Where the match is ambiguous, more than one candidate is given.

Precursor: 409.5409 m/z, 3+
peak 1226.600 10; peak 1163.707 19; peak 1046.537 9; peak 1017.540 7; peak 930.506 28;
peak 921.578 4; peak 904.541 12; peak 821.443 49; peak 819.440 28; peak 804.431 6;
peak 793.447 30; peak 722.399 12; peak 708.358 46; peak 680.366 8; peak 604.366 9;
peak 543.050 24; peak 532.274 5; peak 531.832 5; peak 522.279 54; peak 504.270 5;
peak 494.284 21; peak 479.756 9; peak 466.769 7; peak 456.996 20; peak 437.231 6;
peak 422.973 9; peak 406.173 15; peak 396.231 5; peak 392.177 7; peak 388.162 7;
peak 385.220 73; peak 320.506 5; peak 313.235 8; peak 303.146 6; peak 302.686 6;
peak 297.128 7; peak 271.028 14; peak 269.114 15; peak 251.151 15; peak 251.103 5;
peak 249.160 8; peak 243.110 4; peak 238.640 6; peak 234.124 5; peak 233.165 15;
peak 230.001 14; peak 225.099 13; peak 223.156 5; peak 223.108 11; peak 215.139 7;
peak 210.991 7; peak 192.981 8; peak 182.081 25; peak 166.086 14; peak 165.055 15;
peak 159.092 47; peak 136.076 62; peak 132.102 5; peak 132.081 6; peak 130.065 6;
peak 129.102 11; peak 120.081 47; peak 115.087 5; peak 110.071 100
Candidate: RLDHWIHSY, 99%
PTMs: none
Molecular formula: C57H79N17O14
Precursor mass error: +1.3 ppm
Share of listed intensity explained: 57%
Bonds covered: 6 of 8
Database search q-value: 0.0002
Protein: 1-phosphatidylinositol 4,5-bisphosphate phosphodiesterase delta-3 (PLCD3, Q8N3E9)
Taxon: Homo sapiens
Residues whose order the peaks leave open: R1-D3
Peak labels: 110.071 (Imm-H), 136.076 (Imm-Y), 159.092 (Imm-W), 182.081 (y1), 223.156 (int. IH-CO), 225.099 (int. HS), 251.103 (y2-H2O), 251.151 (int. IH), 269.114 (y2), 385.220 (b3), 388.162 (y3-H2O), 406.173 (y3), 437.231 (int. HWI), 479.756 (b7++), 494.284 (a4), 504.270 (b4-H2O), 522.279 (b4), 680.366 (a5), 708.358 (b5), 793.447 (a6), 821.443 (b6)

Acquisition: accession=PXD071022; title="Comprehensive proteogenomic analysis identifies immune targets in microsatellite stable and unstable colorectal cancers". Source species: Homo sapiens. Sample details: material: primary tumor tissue (large intestine); clinical group: colorectal adenocarcinoma; extract: HLA class I peptides (W6/32 immunoprecipitation). Digestion protocol: none (no protease). Measured on Orbitrap Ascend.